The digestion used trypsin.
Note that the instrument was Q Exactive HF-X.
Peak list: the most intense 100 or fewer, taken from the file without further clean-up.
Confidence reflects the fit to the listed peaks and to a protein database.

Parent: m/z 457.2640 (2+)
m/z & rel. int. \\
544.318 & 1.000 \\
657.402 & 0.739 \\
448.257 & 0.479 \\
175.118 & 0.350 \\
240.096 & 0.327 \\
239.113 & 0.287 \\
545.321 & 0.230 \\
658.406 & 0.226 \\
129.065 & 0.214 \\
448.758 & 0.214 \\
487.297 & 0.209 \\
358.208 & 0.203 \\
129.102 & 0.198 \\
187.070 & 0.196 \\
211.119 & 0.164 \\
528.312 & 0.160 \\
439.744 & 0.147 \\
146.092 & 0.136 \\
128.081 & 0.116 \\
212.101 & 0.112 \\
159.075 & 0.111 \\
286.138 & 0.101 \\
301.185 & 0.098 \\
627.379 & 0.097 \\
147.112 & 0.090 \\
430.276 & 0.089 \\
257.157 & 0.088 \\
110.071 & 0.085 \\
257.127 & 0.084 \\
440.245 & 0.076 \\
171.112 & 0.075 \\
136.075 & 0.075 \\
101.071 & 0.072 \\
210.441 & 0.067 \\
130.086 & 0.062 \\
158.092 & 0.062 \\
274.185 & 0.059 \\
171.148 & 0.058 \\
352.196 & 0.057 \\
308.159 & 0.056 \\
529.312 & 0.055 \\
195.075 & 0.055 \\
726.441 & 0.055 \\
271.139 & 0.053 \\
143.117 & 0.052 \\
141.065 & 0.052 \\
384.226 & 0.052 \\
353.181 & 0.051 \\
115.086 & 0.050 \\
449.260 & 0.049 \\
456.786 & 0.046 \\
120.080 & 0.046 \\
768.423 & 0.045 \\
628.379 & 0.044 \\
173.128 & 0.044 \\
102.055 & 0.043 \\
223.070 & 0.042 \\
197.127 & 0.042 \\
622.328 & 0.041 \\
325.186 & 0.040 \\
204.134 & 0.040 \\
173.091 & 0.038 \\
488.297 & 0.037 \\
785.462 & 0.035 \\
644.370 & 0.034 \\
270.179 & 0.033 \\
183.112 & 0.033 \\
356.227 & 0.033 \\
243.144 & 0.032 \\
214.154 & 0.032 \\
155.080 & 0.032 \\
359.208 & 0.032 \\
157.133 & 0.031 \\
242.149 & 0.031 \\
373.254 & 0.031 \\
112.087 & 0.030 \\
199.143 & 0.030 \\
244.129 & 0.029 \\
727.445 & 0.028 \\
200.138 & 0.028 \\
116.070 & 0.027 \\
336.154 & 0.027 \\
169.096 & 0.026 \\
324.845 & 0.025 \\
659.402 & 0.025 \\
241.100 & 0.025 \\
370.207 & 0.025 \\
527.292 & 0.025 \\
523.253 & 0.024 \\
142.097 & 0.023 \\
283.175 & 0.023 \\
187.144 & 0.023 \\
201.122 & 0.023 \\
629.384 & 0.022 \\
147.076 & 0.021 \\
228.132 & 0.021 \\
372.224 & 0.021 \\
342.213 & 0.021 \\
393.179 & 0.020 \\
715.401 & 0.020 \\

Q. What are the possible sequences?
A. QQLGGGVVR (0.99)

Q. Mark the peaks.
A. 101.07 a1, 112.09 R-NH3 immonium, 143.12 int LG-CO, 158.09 y1-NH3, 171.11 int LG, 171.15 int VV-CO, 175.12 y1, 199.14 int VV, 214.15 int QL-CO, 228.13 int LGG, 239.11 b2-H2O, 240.10 b2-NH3, 241.10 b2-NH3 M+1, 242.15 int QL, 257.13 b2, 257.16 y2-NH3, 271.14 int GGGV, 274.19 y2, 342.21 a3, 352.20 b3-H2O, 353.18 b3-NH3, 356.23 y3-NH3, 370.21 b3, 373.25 y3, 430.28 y4, 448.26 precursor-H2O++, 448.76 precursor-H2O++ M+1, 449.26 precursor-H2O++ M+2, 487.30 y5, 488.30 y5 M+1, 527.29 y6-NH3, 544.32 y6, 545.32 y6 M+1, 622.33 b7-H2O, 657.40 y7, 658.41 y7 M+1, 785.46 y8

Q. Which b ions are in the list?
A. b2 and b3.

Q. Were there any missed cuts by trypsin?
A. There are none.

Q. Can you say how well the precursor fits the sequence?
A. m/z calculated: 457.2643. Resulting error: -0.7 ppm.

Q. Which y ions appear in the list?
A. y1, y2, y3, y4, y5, y6, y7 and y8.